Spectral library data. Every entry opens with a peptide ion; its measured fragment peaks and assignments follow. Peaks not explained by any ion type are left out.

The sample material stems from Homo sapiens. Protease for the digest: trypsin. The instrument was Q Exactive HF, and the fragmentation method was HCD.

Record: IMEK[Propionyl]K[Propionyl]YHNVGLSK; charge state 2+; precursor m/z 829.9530
	129.103 : 50% "y1-H2O"
	130.087 : 23% "y1-NH3"
	147.113 : 37% "y1"
	216.135 : 25% "y2-H2O"
	217.138 : 85% "a2"
	234.146 : 100% "y2"
	245.133 : 39% "b2"
	314.171 : 17% "int EK[Propionyl]"
	347.230 : 16% "y3"
	404.252 : 65% "y4"
	445.215 : 19% "int MEK[Propionyl]"
	503.322 : 29% "y5"
	558.298 : 20% "b4"
	617.367 : 51% "y6"
	643.369 : 51% "y10++"
	656.839 : 20% "b10++"
	698.885 : 36% "y11-H2O++"
	707.890 : 53% "y11++"
	754.424 : 74% "y7"
	773.411 : 64% "y12++"
	820.945 : 22% "precursor-H2O++"
	917.487 : 95% "y8"
	1042.542 : 18% "b7"
	1101.609 : 61% "y9"
	1156.590 : 26% "b8"
	1255.659 : 28% "b9"
	1285.736 : 29% "y10"
	1312.674 : 41% "b10"
	1397.750 : 16% "y11-NH3"
	1414.775 : 35% "y11"
	1425.761 : 26% "b11"
Estimated confidence: 90%

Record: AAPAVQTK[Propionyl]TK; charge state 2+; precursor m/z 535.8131
	84.081 : 15% "Imm-K-NH3"
	115.087 : 15% "a2"
	129.103 : 14% "y1-H2O"
	130.086 : 5% "y1-NH3"
	141.102 : 23% "int AP-CO"
	143.082 : 9% "b2"
	147.113 : 11% "y1"
	169.097 : 43% "int AP"
	200.139 : 20% "int VQ-CO"
	228.134 : 13% "int VQ"
	240.134 : 6% "b3"
	248.160 : 4% "y2"
	268.165 : 11% "int PAV"
	396.224 : 5% "int PAVQ"
	432.282 : 5% "y3"
	455.769 : 5% "y8-H2O++"
	464.777 : 100% "y8++"
	533.329 : 14% "y4"
	643.378 : 5% "y5-H2O"
	644.363 : 6% "y5-NH3"
	661.388 : 24% "y5"
	760.456 : 36% "y6"
	831.494 : 29% "y7"
	928.547 : 13% "y8"
Estimated confidence: 90%

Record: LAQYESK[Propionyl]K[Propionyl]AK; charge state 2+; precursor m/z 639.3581
	101.072 : 65% "Imm-Q"
	102.056 : 9% "Imm-E"
	129.103 : 11% "y1-H2O"
	136.076 : 11% "Imm-Y"
	147.113 : 16% "y1"
	157.134 : 45% "a2"
	185.129 : 39% "b2"
	200.104 : 22% "int AQ"
	218.151 : 19% "y2"
	313.188 : 38% "b3"
	392.732 : 7% "y6-H2O++"
	402.272 : 33% "y3"
	538.294 : 70% "y8-H2O++"
	586.395 : 18% "y4"
	673.426 : 66% "y5"
	784.457 : 11% "y6-H2O"
	802.470 : 66% "y6"
	965.533 : 100% "y7"
	1076.567 : 23% "y8-NH3"
	1093.587 : 16% "y8"
	1164.632 : 15% "y9"
Estimated confidence: 90%